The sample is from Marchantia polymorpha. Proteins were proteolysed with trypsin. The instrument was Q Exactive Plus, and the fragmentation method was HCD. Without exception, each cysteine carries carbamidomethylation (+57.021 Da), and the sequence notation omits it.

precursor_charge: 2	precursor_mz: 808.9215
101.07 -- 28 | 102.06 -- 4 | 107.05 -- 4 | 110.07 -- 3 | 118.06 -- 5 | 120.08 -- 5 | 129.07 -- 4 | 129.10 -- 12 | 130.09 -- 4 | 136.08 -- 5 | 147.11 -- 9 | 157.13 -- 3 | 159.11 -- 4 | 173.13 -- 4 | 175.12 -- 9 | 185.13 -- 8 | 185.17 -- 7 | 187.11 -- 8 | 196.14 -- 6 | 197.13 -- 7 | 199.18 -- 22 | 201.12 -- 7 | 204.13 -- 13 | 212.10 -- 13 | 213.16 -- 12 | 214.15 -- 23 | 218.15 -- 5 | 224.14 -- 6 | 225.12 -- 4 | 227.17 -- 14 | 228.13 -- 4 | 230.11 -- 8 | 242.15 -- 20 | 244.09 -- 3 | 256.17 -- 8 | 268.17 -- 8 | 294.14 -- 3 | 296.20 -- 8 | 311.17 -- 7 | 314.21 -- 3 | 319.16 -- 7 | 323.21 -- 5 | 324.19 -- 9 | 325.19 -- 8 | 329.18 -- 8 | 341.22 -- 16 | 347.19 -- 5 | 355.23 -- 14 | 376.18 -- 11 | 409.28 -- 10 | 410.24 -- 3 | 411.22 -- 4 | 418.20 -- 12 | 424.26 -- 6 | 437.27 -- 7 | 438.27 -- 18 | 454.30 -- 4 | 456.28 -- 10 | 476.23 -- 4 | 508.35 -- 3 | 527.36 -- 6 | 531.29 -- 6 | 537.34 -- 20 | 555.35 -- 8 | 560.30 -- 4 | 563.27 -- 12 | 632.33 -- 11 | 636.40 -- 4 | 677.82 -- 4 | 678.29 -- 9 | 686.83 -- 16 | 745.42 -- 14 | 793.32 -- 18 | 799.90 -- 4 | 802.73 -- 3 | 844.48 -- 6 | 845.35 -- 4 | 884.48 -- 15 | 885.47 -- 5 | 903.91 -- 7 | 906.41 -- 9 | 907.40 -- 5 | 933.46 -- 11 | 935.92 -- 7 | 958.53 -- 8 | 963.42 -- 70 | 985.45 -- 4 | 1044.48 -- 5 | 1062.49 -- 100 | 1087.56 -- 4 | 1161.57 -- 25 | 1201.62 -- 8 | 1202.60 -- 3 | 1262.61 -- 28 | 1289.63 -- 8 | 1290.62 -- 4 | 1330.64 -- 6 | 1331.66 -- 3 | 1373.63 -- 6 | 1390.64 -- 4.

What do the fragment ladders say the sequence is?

Taking the precursor at m/z 808.9215 with its charge of 2+, we get a neutral mass of 1615.828 Da.

y ladder (C-terminus first), start = water + proton (19.018):
y1 147.11: +128.09 = K
y2 218.15: +71.04 = A
y3 347.19: +129.04 = E
y4 476.23: +129.04 = E
y5 563.27: +87.04 = S
y6 678.29: +115.02 = D
y7 793.32: +115.03 = D
y8 906.41: +113.09 = L/I
y9 963.42: +57.01 = G
y10 1062.49: +99.07 = V
y11 1161.57: +99.08 = V
y12 1262.61: +101.04 = T
Going from the last y ion to the whole peptide (MH+): 354.23 = a gap that this step does not resolve

b fragments, read from the N-terminus, starting with one proton (1.007):
b2 227.17: +226.16 = possibly L/I + L/I
b3 355.23: +128.06 = Q
b4 456.28: +101.05 = T
b5 555.35: +99.07 = V

So far the sequence reads {226.16}QTVVGLDDSEEAK, with masses in place of the unread parts. Read L as L or I.

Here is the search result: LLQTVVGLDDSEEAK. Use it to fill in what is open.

The gap of 226.16 is LL, calculated 226.168.
Total: 1615.830 Da calculated, 1615.828 Da from the precursor.

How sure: 0.99
Matched peaks: imm Q = 101.07, imm E = 102.06, y1-H2O = 129.10, y1-NH3 = 130.09, y1 = 147.11, a2 = 199.18, y2-NH3 = 201.12, internal-QT-H2O = 212.10, internal-LQ-CO = 214.15, y2 = 218.15, b2 = 227.17, internal-QT = 230.11, internal-LQ = 242.15, internal-VVG = 256.17, y3-H2O = 329.18, y3 = 347.19, b3 = 355.23, b4-H2O = 438.27, b4 = 456.28, y4 = 476.23, a5 = 527.36, b5-H2O = 537.34, b5 = 555.35, y5 = 563.27, b6-H2O = 636.40, y6 = 678.29, y13-H2O++ = 686.83, y7 = 793.32, y8 = 906.41, y9 = 963.42, y10-H2O = 1044.48, y10 = 1062.49, y11 = 1161.57, y12 = 1262.61